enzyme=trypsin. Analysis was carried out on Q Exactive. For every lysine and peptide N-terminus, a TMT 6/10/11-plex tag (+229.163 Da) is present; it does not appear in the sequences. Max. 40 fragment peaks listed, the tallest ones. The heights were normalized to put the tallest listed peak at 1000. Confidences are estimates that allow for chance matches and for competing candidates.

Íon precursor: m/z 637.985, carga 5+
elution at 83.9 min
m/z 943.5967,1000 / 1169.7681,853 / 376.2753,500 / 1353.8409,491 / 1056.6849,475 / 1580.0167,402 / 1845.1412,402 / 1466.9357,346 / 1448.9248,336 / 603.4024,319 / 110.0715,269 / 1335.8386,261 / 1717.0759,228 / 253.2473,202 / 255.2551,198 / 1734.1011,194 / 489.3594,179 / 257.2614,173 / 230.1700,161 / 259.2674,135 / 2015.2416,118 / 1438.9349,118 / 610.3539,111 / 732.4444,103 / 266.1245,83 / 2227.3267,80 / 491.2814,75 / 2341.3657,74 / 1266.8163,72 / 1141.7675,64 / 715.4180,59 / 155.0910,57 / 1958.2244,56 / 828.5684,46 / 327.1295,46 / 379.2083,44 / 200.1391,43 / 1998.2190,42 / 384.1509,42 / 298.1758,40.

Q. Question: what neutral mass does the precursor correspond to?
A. 3184.889 Da, the result of (m/z minus 1.00728) times 5.

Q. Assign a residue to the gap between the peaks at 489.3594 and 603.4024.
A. gap=114.0430; residue=asparagine (N); residue mass=114.0429

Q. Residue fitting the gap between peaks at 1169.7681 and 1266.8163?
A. With a residue mass of 97.0528, proline (P) matches the gap of 97.0482.

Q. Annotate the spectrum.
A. y1 +K = 376.28, y2 +L = 489.36, y3 +N = 603.40, y4 +E = 732.44, b3 +KLQ = 828.57, b4 +D = 943.60, b5 +I = 1056.68, b6 +L = 1169.77, b7 +P = 1266.82, b8 +S = 1353.84, b9 +I = 1466.94, b10 +I = 1580.02, b11 +H = 1717.08, b12 +Q = 1845.14, b13 +L = 1958.22, b14 +G = 2015.24, b16 +PD = 2227.33, b17 +N = 2341.37, y4-NH3 = 715.42, b8-H2O = 1335.84, b9-H2O = 1448.92, b14-NH3 = 1998.22, a6 = 1141.77, a9 = 1438.93, internal-HQ = 266.12, internal-LPS = 298.18, internal-PDN = 327.13, internal-IHQ = 379.21, internal-GPDN = 384.15, immonium H = 110.07, tag ion = 230.17

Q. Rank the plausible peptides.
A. KLQDILPSIIHQLGPDNLENLK (prob. 99%)

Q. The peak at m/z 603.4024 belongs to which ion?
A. Ion y3 is the peak at m/z 603.4024: the last 3 residues (NLK), charge 1+.

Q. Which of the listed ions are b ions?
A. b3, b4, b5, b6, b7, b8, b9, b10, b11, b12, b13, b14, b16 and b17.

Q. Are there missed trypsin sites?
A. Cleavage did not occur after K1; the total is 1.

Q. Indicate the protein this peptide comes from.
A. Nascent polypeptide-associated complex subunit beta (KIW84_074232, A0A9D4ZXR2, Pisum sativum), residues 118 to 139; number of other genes with the same peptide: 1.